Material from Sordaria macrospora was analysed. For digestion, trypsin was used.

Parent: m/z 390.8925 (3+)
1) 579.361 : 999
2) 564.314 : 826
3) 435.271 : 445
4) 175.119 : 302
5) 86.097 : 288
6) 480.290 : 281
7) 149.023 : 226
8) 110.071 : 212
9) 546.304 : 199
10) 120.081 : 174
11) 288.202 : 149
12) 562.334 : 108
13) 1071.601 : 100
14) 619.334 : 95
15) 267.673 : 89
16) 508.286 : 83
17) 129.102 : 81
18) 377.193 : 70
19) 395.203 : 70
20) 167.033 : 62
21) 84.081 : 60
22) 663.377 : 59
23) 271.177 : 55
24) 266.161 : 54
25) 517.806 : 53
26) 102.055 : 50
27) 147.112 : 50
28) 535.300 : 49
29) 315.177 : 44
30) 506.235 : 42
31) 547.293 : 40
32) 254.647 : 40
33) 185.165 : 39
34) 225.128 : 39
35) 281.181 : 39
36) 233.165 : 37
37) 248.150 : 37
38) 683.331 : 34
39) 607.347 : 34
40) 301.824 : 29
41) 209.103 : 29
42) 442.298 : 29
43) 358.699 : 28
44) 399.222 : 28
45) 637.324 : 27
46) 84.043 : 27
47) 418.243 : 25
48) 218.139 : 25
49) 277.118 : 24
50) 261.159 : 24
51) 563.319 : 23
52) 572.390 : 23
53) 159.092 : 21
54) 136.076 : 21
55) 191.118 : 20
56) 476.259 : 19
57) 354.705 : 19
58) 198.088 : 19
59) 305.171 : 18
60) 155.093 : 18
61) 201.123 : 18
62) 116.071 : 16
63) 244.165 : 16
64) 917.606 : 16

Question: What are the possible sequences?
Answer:
1. HKELVEFLR - 99%

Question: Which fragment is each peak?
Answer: 84.043 Imm-E-H2O, 84.081 Imm-K-NH3, 86.097 Imm-L/I, 102.055 Imm-E, 110.071 Imm-H, 120.081 Imm-F, 175.119 y(1), 218.139 y(3)^2+, 233.165 internal FL-CO, 248.150 b(2)-H2O, 254.647 b(4)^2+, 261.159 internal FL, 266.161 b(2), 271.177 y(2)-NH3, 277.118 internal EF, 288.202 y(2), 377.193 b(3)-H2O, 395.203 b(3), 418.243 y(3)-NH3, 435.271 y(3), 480.290 a(4), 508.286 b(4), 546.304 y(4)-H2O, 564.314 y(4), 663.377 y(5)